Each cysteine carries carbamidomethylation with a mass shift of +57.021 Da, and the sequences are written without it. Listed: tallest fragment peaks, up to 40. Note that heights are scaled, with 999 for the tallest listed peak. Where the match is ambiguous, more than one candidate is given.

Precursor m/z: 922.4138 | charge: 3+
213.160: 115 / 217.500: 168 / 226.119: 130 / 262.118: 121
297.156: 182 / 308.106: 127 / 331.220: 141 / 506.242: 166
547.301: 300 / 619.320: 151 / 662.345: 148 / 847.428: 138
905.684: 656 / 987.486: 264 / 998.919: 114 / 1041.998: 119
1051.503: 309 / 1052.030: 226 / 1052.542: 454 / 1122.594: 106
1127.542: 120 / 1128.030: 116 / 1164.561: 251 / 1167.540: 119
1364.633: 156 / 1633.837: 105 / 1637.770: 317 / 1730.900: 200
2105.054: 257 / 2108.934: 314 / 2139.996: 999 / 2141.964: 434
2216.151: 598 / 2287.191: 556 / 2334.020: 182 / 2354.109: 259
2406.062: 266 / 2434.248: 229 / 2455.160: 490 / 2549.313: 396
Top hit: YGNMLN[Deamidated]GYQMQVGNM[Oxidation]EEQLMQLR at M+1
Reliability: doubtful, 35%
Not ruled out: MSDSGDAQPQDGGNSSSSRGKSPSVGNR, doubtful, 10%; YGNMLNGYQMQVGNM[Oxidation]EEQLMQLR at M+2, doubtful, 5%; YGN[Deamidated]MLNGYQMQVGNM[Oxidation]EEQLMQLR at M+1, doubtful, 5%; something else, tentative, 45%
Measured neutral mass: 2764.220 Da (M+1 peak)
Peak assignments for the first candidate: 547.301 y4, 1364.633 y11

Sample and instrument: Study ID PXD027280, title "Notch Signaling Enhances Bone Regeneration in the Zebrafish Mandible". Sample: Danio rerio. Homogenized mandible tissue protein (200 µg) digested by FASP with LysC and trypsin, C18 desalted; nanoUPLC 180 min reversed-phase gradient on Q Exactive HF, positive ESI, Top15 data-dependent HCD. Proteolytic enzyme: trypsin. Tandem mass spectra were obtained on Q Exactive HF. These are deconvoluted peaks, so an ion of higher charge, the precursor included, can appear at its 1+ m/z.